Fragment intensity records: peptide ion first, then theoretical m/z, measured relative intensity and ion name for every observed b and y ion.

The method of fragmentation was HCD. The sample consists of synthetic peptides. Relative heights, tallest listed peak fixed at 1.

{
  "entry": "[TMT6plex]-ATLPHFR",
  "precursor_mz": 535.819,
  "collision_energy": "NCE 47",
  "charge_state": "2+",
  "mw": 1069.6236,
  "x": [175.119, 301.207, 322.187, 375.229, 402.255, 459.246, 515.339, 556.299, 612.392, 669.383, 749.451, 770.431],
  "intensity": [0.48, 0.22, 0.13, 0.03, 0.62, 0.03, 1.00, 0.18, 0.05, 0.03, 0.03, 0.04],
  "annotation": ["y1+", "b1+", "y2+", "b5++", "b2+", "y3+", "b3+", "y4+", "b4+", "y5+", "b5+", "y6+"]
}

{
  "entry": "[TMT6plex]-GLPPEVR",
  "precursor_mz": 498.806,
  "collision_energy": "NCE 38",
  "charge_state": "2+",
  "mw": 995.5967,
  "x": [175.119, 274.187, 287.192, 299.171, 400.276, 497.328, 500.283, 597.336, 710.420, 723.424, 822.492],
  "intensity": [0.47, 1.00, 0.21, 0.01, 0.85, 0.09, 0.04, 0.24, 0.03, 0.43, 0.05],
  "annotation": ["y1+", "y2+", "b1+", "y5++", "b2+", "b3+", "y4+", "y5+", "y6+", "b5+", "b6+"]
}

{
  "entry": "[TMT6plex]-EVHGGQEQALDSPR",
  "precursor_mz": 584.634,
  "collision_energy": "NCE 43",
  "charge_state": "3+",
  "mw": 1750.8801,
  "x": [175.119, 272.172, 298.174, 326.684, 355.195, 359.213, 419.224, 458.281, 474.231, 483.746, 547.775, 587.315, 595.340, 652.362, 658.352, 709.383, 786.410, 837.442, 915.453, 1100.533, 1157.555],
  "intensity": [0.17, 0.12, 0.41, 0.25, 0.25, 1.00, 0.17, 0.58, 0.11, 0.10, 0.03, 0.09, 0.12, 0.05, 0.11, 0.06, 0.05, 0.02, 0.03, 0.01, 0.01],
  "annotation": ["y1+", "y2+", "b3++", "b4++", "b5++", "b1+", "b6++", "b2+", "y4+", "b7++", "b8++", "y5+", "b3+", "b4+", "y6+", "b5+", "y7+", "b6+", "y8+", "y10+", "y11+"]
}

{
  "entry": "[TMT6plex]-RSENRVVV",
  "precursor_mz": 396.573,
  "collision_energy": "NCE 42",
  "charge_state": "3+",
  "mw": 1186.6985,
  "x": [118.086, 193.639, 217.155, 237.155, 301.677, 358.208, 358.698, 436.749, 586.367, 602.346, 715.410, 716.389, 802.442],
  "intensity": [0.86, 0.57, 0.38, 0.29, 0.90, 0.52, 1.00, 0.29, 0.33, 0.19, 0.86, 0.90, 0.38],
  "annotation": ["y1+", "b1++", "y2+", "b2++", "b3++", "y6++", "b4++", "b5++", "y5+", "b3+", "y6+", "b4+", "y7+"]
}

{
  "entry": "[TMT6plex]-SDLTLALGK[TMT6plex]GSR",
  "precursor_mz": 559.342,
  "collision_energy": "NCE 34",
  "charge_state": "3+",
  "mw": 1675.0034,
  "x": [175.119, 262.151, 317.202, 319.172, 338.719, 367.230, 423.772, 432.229, 459.290, 515.832, 566.356, 622.898, 646.361, 679.426, 680.411, 707.937, 733.452, 751.453, 759.445, 830.482, 846.536, 917.573],
  "intensity": [0.52, 0.06, 0.14, 0.10, 0.04, 0.12, 0.14, 1.00, 0.11, 0.16, 0.20, 0.99, 0.59, 0.22, 0.25, 0.08, 0.17, 0.39, 0.81, 0.40, 0.11, 0.11],
  "annotation": ["y1+", "y2+", "b1+", "y3+", "y4++", "y5++", "y6++", "b2+", "y7++", "y8++", "y9++", "y10++", "b4+", "b9++", "y11++", "b10++", "y5+", "b11++", "b5+", "b6+", "y6+", "y7+"]
}

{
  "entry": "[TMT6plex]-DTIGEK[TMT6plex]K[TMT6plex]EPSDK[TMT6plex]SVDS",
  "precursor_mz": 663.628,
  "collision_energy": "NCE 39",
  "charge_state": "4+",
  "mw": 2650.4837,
  "x": [106.050, 221.077, 345.197, 446.245, 487.308, 530.322, 551.829, 559.329, 562.673, 591.684, 616.350, 630.026, 636.373, 698.395, 730.458, 736.089, 745.393, 749.112, 764.435, 769.772, 775.427, 794.979, 879.462, 944.535, 1063.547, 1192.589],
  "intensity": [0.03, 0.08, 0.84, 0.35, 0.19, 0.73, 0.13, 0.23, 0.06, 0.10, 0.13, 1.00, 0.11, 0.10, 0.06, 0.05, 0.23, 0.10, 0.63, 0.23, 0.10, 0.13, 0.06, 0.13, 0.45, 0.06],
  "annotation": ["y1+", "y2+", "b1+", "b2+", "b7+++", "b8+++", "b6++", "b3+", "b9+++", "b10+++", "b4+", "b11+++", "y11+++", "y13+++", "b7++", "y14+++", "b5+", "b12+++", "y5+", "y15+++", "y10++", "b8++", "y6+", "b11++", "y8+", "y9+"]
}